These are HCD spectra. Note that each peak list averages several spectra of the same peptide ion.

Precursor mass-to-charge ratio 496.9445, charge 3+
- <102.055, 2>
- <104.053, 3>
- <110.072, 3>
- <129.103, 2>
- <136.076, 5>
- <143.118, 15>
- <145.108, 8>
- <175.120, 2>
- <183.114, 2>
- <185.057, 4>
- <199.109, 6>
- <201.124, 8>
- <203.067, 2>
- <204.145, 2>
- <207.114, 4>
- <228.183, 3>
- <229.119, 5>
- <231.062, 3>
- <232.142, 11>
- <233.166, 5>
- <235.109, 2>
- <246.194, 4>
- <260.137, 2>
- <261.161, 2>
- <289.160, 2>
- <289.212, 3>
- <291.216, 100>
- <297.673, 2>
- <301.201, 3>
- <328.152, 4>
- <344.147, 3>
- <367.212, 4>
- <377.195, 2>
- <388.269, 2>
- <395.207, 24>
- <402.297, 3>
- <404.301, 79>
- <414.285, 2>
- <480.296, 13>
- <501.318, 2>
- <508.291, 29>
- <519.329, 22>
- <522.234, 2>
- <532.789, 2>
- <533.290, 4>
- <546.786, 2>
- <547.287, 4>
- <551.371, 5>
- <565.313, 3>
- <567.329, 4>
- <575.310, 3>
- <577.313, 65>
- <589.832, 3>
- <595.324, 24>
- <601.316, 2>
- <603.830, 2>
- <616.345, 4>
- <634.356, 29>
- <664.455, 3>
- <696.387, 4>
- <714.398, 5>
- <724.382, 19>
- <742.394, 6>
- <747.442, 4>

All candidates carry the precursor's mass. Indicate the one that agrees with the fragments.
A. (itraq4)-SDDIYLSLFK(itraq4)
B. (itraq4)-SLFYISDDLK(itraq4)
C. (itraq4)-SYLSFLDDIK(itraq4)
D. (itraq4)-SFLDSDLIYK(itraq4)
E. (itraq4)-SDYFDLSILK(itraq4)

(itraq4)-SYLSFLDDIK(itraq4), option C. Per candidate, the matched b and y ions number 3 for A, 5 for B, 10 for C, 2 for D and 3 for E.

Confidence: 99%
Fragment assignments:
* 136.08 = immonium Y
* 145.11 = tag ion
* 183.11 = int. LS-H2O
* 201.12 = int. LS
* 203.07 = int. DD-CO
* 204.15 = a(1)
* 207.11 = int. SF-CO
* 229.12 = int. LD
* 231.06 = int. DD
* 232.14 = b(1)
* 233.17 = int. FL-CO
* 235.11 = int. SF
* 261.16 = int. FL
* 291.22 = y(1)
* 344.15 = int. LDD
* 367.21 = a(2)
* 377.20 = b(2)-H2O
* 395.21 = b(2)
* 404.30 = y(2)
* 480.30 = a(3)
* 501.32 = y(3)-H2O
* 508.29 = b(3)
* 519.33 = y(3)
* 567.33 = a(4)
* 577.31 = b(4)-H2O
* 595.32 = b(4)
* 616.35 = y(4)-H2O
* 634.36 = y(4)
* 714.40 = a(5)
* 724.38 = b(5)-H2O
* 742.39 = b(5)
* 747.44 = y(5)